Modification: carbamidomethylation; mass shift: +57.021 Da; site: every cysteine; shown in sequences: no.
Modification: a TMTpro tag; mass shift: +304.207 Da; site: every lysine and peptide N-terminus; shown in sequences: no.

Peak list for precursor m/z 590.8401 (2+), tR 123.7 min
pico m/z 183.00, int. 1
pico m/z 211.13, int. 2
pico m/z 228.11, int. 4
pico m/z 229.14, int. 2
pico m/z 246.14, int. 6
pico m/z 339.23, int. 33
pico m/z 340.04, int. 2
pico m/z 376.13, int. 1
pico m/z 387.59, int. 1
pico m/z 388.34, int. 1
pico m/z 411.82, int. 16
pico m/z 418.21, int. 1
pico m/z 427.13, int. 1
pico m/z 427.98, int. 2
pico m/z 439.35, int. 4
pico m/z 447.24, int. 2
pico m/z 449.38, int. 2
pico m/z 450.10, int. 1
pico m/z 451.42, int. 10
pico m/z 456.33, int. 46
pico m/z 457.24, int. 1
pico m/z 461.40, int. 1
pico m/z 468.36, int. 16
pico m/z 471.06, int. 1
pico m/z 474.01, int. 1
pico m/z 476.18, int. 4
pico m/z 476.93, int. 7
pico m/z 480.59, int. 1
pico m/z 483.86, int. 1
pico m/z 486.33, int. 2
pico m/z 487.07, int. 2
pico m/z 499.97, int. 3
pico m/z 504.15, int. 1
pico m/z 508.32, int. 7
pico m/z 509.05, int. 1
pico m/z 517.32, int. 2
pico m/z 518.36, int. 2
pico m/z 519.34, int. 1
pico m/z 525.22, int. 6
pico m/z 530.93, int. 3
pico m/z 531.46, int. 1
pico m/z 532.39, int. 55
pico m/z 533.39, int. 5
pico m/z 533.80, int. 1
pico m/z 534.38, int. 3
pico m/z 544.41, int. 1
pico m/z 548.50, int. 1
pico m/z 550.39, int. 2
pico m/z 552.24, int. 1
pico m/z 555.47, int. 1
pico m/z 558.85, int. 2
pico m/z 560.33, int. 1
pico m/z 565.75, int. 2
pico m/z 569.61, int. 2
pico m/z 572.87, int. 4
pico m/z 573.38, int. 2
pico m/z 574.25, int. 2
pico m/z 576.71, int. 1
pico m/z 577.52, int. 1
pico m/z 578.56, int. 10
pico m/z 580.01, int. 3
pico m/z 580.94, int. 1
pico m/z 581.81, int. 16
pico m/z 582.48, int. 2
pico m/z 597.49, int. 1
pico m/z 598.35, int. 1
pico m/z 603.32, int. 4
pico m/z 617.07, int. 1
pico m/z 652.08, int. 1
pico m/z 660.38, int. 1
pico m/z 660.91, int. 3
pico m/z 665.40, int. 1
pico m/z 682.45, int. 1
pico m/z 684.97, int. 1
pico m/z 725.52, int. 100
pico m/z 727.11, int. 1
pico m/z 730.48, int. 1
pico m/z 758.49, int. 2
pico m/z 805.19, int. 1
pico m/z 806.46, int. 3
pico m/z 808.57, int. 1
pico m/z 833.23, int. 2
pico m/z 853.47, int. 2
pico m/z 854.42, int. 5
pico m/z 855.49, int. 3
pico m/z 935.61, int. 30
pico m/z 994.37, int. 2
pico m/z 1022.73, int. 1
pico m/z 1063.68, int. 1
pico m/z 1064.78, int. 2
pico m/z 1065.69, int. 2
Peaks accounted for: y2 +QV 246.14, y4 +PL 456.33, y5 +F 603.32, b3 +AAM 578.56, b4 +F 725.52, b6 +PL 935.61, y2-H2O 228.11, y4-NH3 439.35, a3 550.39, p-H2O++ 581.81, y4 M+1 457.24
Best hit: AAMFPLQV
Match confidence: confident, 99%
Precursor mass error: +0.8 ppm
Intensity explained: 45%
Backbone bonds with an ion: 3 of 7
Taxon: Mus musculus
Peptide ends: one end was not made by the enzyme
Order taken from the database: A1-M3, P5-L6, Q7-V8

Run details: Taxonomy: Mus musculus. Digestion protease: trypsin. For these measurements the instrument was Orbitrap Eclipse and fragmentation was done by CID. Fragment masses are of low resolution, good to about 0.5 m/z.